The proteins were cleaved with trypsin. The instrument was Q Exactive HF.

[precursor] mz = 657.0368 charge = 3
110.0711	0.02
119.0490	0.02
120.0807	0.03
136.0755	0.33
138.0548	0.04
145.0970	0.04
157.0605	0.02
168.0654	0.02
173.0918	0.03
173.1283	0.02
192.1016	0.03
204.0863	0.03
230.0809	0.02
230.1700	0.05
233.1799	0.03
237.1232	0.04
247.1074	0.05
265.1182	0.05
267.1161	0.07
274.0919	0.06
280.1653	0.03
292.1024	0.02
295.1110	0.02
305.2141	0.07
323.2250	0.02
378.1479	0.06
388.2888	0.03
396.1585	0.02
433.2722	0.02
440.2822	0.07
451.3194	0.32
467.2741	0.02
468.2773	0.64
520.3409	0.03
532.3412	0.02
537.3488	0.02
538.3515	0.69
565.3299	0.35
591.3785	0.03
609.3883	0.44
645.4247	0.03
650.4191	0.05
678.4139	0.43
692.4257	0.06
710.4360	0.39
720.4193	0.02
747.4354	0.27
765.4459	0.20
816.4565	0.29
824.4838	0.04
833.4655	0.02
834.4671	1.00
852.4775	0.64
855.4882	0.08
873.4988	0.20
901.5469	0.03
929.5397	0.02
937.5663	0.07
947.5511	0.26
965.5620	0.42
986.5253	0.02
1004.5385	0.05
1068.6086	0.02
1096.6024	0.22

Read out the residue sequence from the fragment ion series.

Precursor neutral mass is 1968.089 Da (m/z 657.0368, charge state 3+).

The y series goes from the C-terminus, and its starting value is water plus a proton (19.018):
y1 451.3194: +432.3016 = K(+304.21)
y2 538.3515: +87.0321 = S
y3 609.3883: +71.0368 = A
y4 710.4360: +101.0477 = T
y5 873.4988: +163.0628 = Y
y6 1004.5385: +131.0397 = M
Interval from the last y ion to the full peptide (MH+): 964.56 = an unassigned stretch

b ladder as read from the N-terminus, with a proton (1.007) as the base:
b1 468.2773: +467.2700 = Y with the terminal +304.21
b2 565.3299: +97.0526 = P
b3 678.4139: +113.0840 = L/I
b4 765.4459: +87.0320 = S
b5 852.4775: +87.0316 = S
b6 965.5620: +113.0845 = L/I
b7 1096.6024: +131.0404 = M

The assignment is (tmtpro)-YPLSSLMYTASK(tmtpro), and calculation gives its mass as 1968.089 Da. Note that the steps do not separate L from I.

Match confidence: 0.99
Ions assigned: 834.4671 -> b5-18, 538.3515 -> y2, 468.2773 -> b1, 852.4775 -> b5, 609.3883 -> y3, 678.4139 -> b3, 965.5620 -> b6, 710.4360 -> y4, 565.3299 -> b2, 136.0755 -> immonium Y, 451.3194 -> y1, 747.4354 -> b4-18, 947.5511 -> b6-18, 1096.6024 -> b7, 873.4988 -> y5, 765.4459 -> b4, 855.4882 -> y5-18, 305.2141 -> cleaved tag, 267.1161 -> MY-28 internal, 937.5663 -> a6, 440.2822 -> a1, 692.4257 -> y4-18, 378.1479 -> MYT-18 internal, 1004.5385 -> y6, 247.1074 -> YT-18 internal, 265.1182 -> YT internal, 650.4191 -> a3, 237.1232 -> YT-28 internal, 145.0970 -> TA-28 internal, 824.4838 -> a5, 173.0918 -> TA internal, 520.3409 -> y2-18, 591.3785 -> y3-18, 1068.6086 -> a7, 986.5253 -> y6-18, 396.1585 -> MYT internal, 295.1110 -> MY internal